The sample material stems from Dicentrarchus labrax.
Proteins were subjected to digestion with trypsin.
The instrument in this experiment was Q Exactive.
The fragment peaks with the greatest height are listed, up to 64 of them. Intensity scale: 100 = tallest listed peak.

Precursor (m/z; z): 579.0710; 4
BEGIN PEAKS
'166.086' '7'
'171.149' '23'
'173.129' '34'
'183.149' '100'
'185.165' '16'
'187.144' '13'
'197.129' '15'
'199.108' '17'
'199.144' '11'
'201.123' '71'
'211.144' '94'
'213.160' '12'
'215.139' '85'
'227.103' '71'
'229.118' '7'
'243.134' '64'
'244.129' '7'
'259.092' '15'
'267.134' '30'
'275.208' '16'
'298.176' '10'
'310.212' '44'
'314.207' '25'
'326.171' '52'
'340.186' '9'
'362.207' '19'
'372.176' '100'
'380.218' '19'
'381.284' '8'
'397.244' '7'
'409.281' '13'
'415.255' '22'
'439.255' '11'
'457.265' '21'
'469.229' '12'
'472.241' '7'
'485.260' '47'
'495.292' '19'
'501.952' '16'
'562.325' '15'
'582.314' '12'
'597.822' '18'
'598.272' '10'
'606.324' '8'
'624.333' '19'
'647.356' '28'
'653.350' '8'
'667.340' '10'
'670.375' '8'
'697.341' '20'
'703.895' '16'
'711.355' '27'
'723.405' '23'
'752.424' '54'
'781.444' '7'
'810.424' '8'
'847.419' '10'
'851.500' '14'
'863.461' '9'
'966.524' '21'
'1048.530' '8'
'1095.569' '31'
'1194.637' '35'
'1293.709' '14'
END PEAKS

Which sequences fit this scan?
IEEIPEVPLVVEDKVEGYKK
ID confidence: confident

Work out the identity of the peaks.
171.15	int. VV-CO
183.15	int. IP-CO
185.17	int. LV-CO
197.13	int. VP
199.11	int. PE-CO
199.14	int. VV
201.12	int. EV-CO
211.14	int. IP
213.16	int. LV
215.14	a2
227.10	int. PE
229.12	int. EV
243.13	b2
244.13	int. DK
259.09	int. EE
275.21	y2
310.21	int. VPL
326.17	int. PEV
340.19	int. EIP
362.21	y6 2+
372.18	b3
409.28	int. VPLV
439.26	int. IPEV
457.27	a4
469.23	int. EEIP
472.24	int. VEDK
485.26	b4
495.29	y4
501.95	y13 3+
582.31	b5
597.82	y10 2+
606.32	y5-H2O
624.33	y5
647.36	y11 2+
653.35	int. PLVVED
703.90	y12 2+
711.36	b6
723.41	y6
752.42	y13 2+
810.42	b7
851.50	y7
966.52	y8
1095.57	y9
1194.64	y10
1293.71	y11